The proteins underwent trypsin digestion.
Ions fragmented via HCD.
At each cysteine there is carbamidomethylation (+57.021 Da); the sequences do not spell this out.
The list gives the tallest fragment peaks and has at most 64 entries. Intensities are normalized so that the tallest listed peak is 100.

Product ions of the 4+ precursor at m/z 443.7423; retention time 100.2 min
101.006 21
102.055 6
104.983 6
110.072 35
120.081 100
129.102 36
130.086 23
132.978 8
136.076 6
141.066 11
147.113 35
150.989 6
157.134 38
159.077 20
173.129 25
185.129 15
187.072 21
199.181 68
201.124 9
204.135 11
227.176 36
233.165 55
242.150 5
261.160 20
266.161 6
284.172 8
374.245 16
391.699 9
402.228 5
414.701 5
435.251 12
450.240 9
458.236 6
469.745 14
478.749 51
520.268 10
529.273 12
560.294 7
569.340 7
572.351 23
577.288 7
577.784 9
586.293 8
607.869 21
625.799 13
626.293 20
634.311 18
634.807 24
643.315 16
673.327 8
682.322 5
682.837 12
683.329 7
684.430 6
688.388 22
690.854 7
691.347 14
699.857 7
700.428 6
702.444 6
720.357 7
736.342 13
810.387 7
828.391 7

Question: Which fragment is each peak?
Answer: 110.07 Imm-H | 120.08 Imm-F | 129.10 y1-H2O+ | 130.09 y1-NH3+ | 141.07 int(TG-H2O) | 147.11 y1+ | 159.08 int(TG) | 199.18 a2+ | 227.18 b2+ | 233.17 int(IF-CO) | 261.16 int(IF) | 266.16 y2-H2O+ | 284.17 y2+ | 374.25 b3+ | 450.24 y8++ | 458.24 y4+ | 469.75 y9-H2O++ | 478.75 y9++ | 520.27 y10-H2O++ | 529.27 y10++ | 577.29 y11-H2O++ | 577.78 y11-NH3++ | 586.29 y11++ | 634.31 y12-H2O++ | 634.81 y12-NH3++ | 643.32 y12++ | 690.85 y13-H2O++ | 691.35 y13-NH3++ | 699.86 y13++

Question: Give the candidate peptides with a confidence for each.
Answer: IIFLNNTGGLRDSSHK (99%)

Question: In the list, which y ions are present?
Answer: y1, y2, y4, y8, y9, y10, y11, y12 and y13.

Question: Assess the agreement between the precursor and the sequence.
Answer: The expected m/z is 443.7417, making the error +1.4 ppm.

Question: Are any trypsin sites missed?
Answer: Missed after R11; count 1.